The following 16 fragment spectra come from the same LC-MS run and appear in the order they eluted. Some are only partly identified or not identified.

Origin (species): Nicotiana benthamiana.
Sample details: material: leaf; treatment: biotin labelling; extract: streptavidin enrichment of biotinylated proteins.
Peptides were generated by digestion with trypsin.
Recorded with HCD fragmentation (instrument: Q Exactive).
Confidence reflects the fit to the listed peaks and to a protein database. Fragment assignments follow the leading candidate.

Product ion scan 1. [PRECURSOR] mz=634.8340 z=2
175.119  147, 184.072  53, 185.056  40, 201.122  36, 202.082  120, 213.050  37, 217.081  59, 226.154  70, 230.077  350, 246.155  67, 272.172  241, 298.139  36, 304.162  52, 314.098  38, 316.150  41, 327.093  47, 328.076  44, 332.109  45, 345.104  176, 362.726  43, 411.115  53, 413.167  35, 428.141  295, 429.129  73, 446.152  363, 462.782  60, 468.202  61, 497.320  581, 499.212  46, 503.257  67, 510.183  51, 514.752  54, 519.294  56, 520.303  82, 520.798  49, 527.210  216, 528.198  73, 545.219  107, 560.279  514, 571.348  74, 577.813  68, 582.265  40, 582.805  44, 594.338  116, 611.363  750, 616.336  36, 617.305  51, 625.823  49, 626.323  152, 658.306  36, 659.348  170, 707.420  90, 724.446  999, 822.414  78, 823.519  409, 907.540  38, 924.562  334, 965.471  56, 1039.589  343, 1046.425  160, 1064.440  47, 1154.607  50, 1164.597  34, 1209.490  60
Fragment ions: nothing assigned
Interpretation: no reliable match

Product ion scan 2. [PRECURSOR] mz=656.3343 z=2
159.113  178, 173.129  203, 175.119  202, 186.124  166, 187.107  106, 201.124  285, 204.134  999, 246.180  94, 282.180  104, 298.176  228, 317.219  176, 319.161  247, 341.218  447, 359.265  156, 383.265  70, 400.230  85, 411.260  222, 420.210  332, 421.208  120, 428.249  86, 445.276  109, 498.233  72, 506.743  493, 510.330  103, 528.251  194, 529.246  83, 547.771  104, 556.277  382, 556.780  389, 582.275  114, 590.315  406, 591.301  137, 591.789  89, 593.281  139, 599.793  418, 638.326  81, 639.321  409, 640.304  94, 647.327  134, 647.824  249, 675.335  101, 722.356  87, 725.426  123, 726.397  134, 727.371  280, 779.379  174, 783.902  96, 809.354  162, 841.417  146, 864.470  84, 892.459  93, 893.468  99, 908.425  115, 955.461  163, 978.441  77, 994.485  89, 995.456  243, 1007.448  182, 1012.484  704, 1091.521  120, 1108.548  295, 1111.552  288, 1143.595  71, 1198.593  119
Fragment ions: nothing assigned
Interpretation: unidentified

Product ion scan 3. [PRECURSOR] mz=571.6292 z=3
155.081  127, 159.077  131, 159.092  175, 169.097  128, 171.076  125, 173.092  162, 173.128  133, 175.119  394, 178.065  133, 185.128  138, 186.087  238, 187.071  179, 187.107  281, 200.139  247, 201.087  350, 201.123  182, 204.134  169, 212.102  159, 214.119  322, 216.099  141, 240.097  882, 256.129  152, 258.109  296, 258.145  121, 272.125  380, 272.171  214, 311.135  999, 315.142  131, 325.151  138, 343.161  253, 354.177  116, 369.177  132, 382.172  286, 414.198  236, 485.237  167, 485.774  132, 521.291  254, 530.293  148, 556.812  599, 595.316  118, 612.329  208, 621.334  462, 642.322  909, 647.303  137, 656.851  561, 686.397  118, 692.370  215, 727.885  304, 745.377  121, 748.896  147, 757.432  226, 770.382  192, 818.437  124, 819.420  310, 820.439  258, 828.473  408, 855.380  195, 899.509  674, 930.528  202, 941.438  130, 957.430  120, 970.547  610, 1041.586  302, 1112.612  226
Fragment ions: 159.077 (int. TG); 173.092 (int. AE-CO); 186.087 (int. GAG); 187.107 (y2-NH3); 201.087 (int. AE); 204.134 (y2); 214.119 (int. AAA); 240.097 (b2-H2O); 256.129 (int. PTG); 258.109 (b2); 258.145 (y3-NH3); 272.125 (int. AAE); 311.135 (b3-H2O); 343.161 (int. AAAE); 382.172 (b4-H2O); 485.774 (y11²⁺); 521.291 (y12²⁺); 530.293 (y6); 556.812 (y13²⁺); 612.329 (y14-H2O²⁺); 621.334 (y14²⁺); 656.851 (y15²⁺); 686.397 (y7); 692.370 (y16²⁺); 727.885 (y17²⁺); 757.432 (y8); 828.473 (y9); 899.509 (y10); 970.547 (y11); 1041.586 (y12); 1112.612 (y13)
Interpretation: EQAAAEAAAAAARPTGAGK at M+1
ID confidence: 0.99
Alternatives: none in contention

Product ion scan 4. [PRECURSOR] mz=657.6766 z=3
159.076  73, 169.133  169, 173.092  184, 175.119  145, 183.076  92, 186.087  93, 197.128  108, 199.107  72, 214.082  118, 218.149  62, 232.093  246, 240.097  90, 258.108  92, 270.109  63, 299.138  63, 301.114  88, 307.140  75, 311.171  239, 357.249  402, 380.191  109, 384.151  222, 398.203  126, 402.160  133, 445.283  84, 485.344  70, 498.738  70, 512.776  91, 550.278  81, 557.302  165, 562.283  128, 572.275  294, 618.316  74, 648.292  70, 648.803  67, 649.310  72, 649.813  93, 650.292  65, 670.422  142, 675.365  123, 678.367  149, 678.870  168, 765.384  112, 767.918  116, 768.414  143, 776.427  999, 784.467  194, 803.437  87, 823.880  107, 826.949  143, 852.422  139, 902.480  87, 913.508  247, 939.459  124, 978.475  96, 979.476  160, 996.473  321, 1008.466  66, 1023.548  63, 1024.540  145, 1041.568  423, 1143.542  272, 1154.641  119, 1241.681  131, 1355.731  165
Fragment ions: nothing assigned
Interpretation: no reliable match

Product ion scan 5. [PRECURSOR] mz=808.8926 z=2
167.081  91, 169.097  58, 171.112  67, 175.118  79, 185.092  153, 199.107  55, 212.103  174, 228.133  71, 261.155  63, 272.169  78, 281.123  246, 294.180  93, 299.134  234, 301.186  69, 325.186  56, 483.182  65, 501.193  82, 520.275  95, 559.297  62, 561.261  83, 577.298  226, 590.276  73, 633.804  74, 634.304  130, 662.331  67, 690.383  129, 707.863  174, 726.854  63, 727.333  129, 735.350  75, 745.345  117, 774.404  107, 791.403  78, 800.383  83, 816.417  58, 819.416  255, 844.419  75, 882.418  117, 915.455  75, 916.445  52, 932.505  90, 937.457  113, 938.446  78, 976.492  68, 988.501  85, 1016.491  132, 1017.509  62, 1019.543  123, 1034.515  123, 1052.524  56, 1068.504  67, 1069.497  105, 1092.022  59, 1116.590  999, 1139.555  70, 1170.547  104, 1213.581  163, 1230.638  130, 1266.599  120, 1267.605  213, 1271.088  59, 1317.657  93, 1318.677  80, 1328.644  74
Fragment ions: 169.097 (b2-H2O); 261.155 (y2); 590.276 (y5); 633.804 (y11²⁺); 634.304 (y11²⁺ iso1); 774.404 (y7); 937.457 (y8); 1068.504 (y9); 1266.599 (y11); 1267.605 (y11 iso1)
Interpretation: VSYPTMYAIEAENK at M+1
ID confidence: 0.90
Alternatives: none in contention

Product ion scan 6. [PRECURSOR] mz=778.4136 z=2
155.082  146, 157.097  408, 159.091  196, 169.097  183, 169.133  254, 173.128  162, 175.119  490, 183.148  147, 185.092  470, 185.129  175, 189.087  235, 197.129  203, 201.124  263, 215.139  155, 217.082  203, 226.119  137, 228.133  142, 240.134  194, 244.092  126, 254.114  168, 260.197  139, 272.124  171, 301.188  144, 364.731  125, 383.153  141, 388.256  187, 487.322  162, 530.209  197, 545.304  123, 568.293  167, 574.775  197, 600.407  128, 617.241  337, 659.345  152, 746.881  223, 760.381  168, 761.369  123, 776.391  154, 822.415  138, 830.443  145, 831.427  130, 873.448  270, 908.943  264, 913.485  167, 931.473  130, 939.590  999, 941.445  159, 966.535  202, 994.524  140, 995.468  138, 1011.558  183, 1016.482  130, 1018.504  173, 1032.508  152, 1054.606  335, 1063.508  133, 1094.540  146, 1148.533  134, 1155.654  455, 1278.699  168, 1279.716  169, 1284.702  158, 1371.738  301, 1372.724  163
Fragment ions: 157.097 (a2); 185.092 (b2); 254.114 (b3-H2O); 260.197 (y2); 272.124 (b3); 383.153 (b4-H2O); 388.256 (y3); 487.322 (y4); 530.209 (int. PSETD); 600.407 (y5); 617.241 (b6); 939.590 (y8); 1054.606 (y9); 1155.654 (y10); 1284.702 (y11); 1371.738 (y12)
Interpretation: SPSETDPVE[Methyl]IVQLK
ID confidence: 0.85
Alternatives: none of these, probability 0.15

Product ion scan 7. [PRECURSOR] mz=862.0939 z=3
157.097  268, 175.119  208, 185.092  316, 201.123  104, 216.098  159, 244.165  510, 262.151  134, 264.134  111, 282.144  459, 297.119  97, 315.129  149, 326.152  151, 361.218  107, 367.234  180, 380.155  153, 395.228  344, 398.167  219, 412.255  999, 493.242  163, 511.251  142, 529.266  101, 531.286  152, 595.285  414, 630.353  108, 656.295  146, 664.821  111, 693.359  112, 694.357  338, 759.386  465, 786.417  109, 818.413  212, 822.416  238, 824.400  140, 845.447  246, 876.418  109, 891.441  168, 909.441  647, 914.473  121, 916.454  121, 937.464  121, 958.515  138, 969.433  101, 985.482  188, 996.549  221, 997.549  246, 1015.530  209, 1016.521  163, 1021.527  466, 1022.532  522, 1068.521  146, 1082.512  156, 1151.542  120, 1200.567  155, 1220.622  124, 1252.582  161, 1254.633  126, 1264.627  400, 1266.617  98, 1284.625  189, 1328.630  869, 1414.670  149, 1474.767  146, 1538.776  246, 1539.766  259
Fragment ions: 175.119 (y1); 262.151 (y2); 361.218 (y3); 493.242 (b9²⁺); 531.286 (y5-CH4SO); 595.285 (y5); 630.353 (b6); 694.357 (y6); 759.386 (b7); 822.416 (y7); 845.447 (y8-CH4SO); 891.441 (y8-H2O); 909.441 (y8); 985.482 (b9); 1022.532 (y9); 1068.521 (b10-H2O); 1200.567 (b11); 1220.622 (y11-CH4SO); 1266.617 (y11-H2O); 1284.625 (y11); 1414.670 (b13)
Interpretation: KLDVSSEPETNVDFLSQVSM[Oxidation]VSR at M+1
ID confidence: 0.99
Alternatives: none in contention

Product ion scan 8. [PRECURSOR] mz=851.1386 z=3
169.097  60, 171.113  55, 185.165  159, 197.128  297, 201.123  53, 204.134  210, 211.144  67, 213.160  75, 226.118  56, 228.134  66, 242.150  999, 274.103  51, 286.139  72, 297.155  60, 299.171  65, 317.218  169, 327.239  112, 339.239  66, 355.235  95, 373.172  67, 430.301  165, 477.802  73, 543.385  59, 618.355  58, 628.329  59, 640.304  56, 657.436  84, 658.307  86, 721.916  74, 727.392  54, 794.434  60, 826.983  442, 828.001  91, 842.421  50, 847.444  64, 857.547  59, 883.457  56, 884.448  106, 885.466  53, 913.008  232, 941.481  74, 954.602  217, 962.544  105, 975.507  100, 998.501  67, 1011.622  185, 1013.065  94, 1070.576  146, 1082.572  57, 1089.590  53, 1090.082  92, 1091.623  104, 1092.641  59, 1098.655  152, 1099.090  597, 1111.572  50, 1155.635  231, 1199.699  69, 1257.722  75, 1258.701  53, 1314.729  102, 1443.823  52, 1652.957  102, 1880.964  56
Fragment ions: nothing assigned
Interpretation: unidentified

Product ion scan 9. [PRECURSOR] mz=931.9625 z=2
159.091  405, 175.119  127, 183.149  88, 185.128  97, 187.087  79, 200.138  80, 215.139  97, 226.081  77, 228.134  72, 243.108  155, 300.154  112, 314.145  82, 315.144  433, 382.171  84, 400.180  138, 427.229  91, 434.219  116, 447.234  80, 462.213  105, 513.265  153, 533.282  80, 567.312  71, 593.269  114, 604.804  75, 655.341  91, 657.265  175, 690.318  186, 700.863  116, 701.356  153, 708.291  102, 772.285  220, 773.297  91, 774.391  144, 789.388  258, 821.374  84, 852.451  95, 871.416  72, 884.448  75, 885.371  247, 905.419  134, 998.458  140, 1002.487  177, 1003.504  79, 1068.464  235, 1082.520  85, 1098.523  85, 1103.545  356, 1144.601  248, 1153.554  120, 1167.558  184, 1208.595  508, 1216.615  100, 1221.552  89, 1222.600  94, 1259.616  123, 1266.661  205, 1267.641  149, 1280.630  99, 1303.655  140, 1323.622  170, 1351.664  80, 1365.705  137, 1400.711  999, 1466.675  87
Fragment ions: 159.091 (immonium W); 175.119 (y1); 315.144 (b3); 427.229 (int. NVVN); 434.219 (a4); 447.234 (y4); 462.213 (b4); 513.265 (int. PSITN); 690.318 (y6); 700.863 (y13²⁺); 774.391 (y14²⁺); 789.388 (y7); 871.416 (y8-NH3); 1002.487 (y9); 1103.545 (y10); 1216.615 (y11); 1303.655 (y12); 1400.711 (y13)
Interpretation: AGWFPSITNVVNESQGR at M+1
ID confidence: 0.99
Alternatives: none in contention

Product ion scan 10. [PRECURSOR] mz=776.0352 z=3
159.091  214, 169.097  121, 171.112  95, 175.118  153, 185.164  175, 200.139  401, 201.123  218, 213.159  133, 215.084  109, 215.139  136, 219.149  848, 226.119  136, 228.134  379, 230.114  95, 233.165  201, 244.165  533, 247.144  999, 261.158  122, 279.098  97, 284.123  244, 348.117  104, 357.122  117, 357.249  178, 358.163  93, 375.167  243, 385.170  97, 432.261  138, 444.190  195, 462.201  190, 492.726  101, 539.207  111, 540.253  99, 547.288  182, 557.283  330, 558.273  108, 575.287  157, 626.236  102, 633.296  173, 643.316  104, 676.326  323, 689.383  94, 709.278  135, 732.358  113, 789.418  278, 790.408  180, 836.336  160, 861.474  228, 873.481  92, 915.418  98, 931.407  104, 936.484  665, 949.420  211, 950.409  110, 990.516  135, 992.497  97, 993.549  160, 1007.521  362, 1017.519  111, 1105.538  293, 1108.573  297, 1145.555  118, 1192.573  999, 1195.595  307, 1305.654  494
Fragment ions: 159.091 (immonium W); 200.139 (a2); 228.134 (b2); 284.123 (int. PAD); 358.163 (int. IED); 375.167 (b3); 432.261 (y3); 444.190 (b4-H2O); 462.201 (b4); 547.288 (y4); 575.287 (b5); 676.326 (y5); 789.418 (y6); 915.418 (b9); 936.484 (y7); 1007.521 (y8); 1108.573 (y9); 1195.595 (y10)
Interpretation: [Carbamidomethyl]-GLM[Oxidation]SLPADGSESTAFIEDWVK
ID confidence: 0.75
Alternatives: none of these, probability 0.25

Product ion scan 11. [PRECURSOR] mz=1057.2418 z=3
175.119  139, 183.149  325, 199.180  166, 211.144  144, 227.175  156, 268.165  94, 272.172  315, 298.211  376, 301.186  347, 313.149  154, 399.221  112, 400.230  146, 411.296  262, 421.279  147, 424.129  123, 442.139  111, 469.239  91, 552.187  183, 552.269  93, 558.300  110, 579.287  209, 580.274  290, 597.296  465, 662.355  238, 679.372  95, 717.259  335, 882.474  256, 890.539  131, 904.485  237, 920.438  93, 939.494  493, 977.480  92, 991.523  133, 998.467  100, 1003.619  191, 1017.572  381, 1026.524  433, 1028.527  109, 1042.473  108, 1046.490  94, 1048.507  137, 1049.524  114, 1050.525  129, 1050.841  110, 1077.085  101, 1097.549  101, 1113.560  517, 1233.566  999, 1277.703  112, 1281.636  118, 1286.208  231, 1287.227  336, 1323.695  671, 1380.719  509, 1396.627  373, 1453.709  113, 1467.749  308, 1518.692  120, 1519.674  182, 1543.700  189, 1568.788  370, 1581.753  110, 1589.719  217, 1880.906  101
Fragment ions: 175.119 (y1); 183.149 (int. PI-CO); 199.180 (int. IL-CO); 211.144 (int. PI); 227.175 (int. IL); 268.165 (int. GPI); 272.172 (y2); 400.230 (y4); 421.279 (int. IPPI); 558.300 (y6); 579.287 (b6-H2O); 580.274 (b6-NH3); 597.296 (b6); 662.355 (y14²⁺); 882.474 (y9); 904.485 (b9); 939.494 (y10); 1017.572 (b10); 1026.524 (y11); 1113.560 (y12); 1277.703 (y27-NH3²⁺); 1286.208 (y27²⁺); 1323.695 (y14); 1380.719 (y15); 1467.749 (y16); 1568.788 (y17)
Interpretation: QNSGPIPPILPTTGLITSGPISSGPLNSAGAPR at M+2
ID confidence: 0.90
Alternatives: none in contention

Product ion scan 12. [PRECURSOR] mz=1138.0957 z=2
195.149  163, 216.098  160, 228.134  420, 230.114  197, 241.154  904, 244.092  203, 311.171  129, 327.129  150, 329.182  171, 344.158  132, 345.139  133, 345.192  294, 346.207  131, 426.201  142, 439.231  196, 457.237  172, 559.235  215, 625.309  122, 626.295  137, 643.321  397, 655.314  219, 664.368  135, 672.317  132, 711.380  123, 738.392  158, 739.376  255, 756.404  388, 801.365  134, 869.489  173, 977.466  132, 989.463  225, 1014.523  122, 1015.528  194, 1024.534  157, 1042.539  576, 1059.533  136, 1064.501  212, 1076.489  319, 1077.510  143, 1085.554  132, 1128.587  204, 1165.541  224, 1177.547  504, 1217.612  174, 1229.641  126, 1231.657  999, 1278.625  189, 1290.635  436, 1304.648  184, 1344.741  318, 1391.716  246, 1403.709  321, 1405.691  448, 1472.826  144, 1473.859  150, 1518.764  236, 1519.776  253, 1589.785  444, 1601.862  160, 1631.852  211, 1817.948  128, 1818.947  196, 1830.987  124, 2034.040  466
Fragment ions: 216.098 (a2); 244.092 (b2); 327.129 (b3-H2O); 345.139 (b3); 426.201 (b4-H2O); 559.235 (b5); 664.368 (y5); 672.317 (b6); 801.365 (b7); 1024.534 (b9-H2O); 1042.539 (b9); 1128.587 (parent-NH3²⁺); 1231.657 (y10); 1344.741 (y11); 1472.826 (y12); 1601.862 (y13)
Interpretation: NETVDLEKIPIEEVFEQLK at M+2
ID confidence: 0.90
Alternatives: none in contention

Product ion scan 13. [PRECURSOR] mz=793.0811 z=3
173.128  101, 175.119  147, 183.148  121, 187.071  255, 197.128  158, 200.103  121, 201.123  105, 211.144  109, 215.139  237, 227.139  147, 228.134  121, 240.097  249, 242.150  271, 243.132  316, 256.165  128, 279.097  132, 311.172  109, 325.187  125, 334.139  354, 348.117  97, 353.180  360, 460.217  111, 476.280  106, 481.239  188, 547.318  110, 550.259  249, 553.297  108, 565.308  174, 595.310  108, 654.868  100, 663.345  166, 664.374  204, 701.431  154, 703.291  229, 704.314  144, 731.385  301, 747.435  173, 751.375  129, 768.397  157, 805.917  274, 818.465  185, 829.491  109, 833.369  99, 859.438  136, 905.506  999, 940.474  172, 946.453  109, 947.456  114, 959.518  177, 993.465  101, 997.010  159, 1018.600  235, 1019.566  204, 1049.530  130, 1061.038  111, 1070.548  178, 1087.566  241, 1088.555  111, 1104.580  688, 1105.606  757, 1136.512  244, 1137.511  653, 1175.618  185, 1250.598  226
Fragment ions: 175.119 (y1); 242.150 (b2); 325.187 (b3-CH4SO); 701.431 (y7); 829.491 (y8); 833.369 (b7); 946.453 (b8); 947.456 (b8 iso1); 1070.548 (y10-NH3); 1087.566 (y10)
Interpretation: LQM[Oxidation]VSEEIAASLEEQSAAALLR at M+2
ID confidence: 0.80
Alternatives: none of these, probability 0.20

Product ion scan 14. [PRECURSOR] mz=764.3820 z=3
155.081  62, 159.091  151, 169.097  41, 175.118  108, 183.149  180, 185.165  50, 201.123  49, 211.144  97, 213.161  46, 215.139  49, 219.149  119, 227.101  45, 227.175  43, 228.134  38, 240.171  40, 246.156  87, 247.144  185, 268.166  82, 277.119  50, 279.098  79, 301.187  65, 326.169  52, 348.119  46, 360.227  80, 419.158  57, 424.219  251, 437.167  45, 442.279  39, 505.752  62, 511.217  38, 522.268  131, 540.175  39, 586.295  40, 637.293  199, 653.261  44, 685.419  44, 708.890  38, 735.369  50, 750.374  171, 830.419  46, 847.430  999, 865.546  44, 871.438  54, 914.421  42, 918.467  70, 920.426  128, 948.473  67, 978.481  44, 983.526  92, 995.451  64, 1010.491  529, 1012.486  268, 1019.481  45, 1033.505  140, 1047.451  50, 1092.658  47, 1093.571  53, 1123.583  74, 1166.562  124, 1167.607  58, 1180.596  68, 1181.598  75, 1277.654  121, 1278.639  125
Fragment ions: 155.081 (int. PG); 175.118 (y1); 183.149 (int. PL-CO); 211.144 (int. PL); 219.149 (a2); 227.175 (int. IL); 246.156 (y2); 247.144 (b2); 268.166 (int. PGI); 277.119 (int. FE); 326.169 (int. PLD); 360.227 (b3); 424.219 (y7²⁺); 505.752 (y8²⁺); 522.268 (y4); 540.175 (int. DM[Oxidation]YN); 637.293 (y5); 735.369 (b6); 750.374 (y6); 847.430 (y7); 995.451 (b8-NH3); 1010.491 (y8); 1012.486 (b8); 1123.583 (y9); 1166.562 (b10); 1180.596 (y10); 1181.598 (y10 iso1); 1277.654 (y11)
Interpretation: VFILDM[Oxidation]YNPGIYPLDFEAR at M+2
ID confidence: 0.99
Alternatives: none in contention

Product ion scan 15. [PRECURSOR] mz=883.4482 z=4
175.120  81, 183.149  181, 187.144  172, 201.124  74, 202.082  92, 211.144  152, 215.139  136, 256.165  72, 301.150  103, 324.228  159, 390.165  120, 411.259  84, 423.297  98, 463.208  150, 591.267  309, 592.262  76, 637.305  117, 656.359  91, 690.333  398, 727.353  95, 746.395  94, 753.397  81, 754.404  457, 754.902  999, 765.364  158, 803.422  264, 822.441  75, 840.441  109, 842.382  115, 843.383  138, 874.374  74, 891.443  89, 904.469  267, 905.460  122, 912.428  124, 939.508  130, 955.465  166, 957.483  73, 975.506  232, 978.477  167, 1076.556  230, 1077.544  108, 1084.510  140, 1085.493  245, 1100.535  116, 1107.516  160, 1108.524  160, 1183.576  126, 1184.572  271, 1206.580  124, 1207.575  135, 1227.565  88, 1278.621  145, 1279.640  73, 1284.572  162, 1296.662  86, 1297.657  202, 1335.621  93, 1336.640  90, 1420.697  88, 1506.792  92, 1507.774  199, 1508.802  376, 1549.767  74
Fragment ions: nothing assigned
Interpretation: no confident match

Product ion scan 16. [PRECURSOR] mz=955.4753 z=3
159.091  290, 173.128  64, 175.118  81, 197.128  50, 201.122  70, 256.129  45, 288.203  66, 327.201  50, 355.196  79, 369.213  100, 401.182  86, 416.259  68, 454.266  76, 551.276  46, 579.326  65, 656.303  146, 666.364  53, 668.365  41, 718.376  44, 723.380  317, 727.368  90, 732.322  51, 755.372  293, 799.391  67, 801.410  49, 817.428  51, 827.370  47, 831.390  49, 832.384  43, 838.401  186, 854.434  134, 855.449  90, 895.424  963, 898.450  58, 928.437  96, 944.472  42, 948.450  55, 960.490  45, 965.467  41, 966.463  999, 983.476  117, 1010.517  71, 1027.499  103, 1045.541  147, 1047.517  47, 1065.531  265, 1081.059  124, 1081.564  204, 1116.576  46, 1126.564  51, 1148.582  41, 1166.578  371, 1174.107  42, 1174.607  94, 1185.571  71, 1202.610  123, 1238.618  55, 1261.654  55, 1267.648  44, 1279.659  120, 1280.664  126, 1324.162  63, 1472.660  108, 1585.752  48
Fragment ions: 159.091 (immonium W); 175.118 (y1); 960.490 (y17²⁺); 1045.541 (y19²⁺); 1081.059 (y20²⁺); 1081.564 (y20²⁺ iso1); 1174.107 (y21²⁺); 1174.607 (y21²⁺ iso1); 1202.610 (y22²⁺); 1472.660 (b15-NH3)
Interpretation: TDGGGAGWAAVENRFDEITASTTGLLPR at M+2
ID confidence: 0.60
Alternatives: none of these, probability 0.40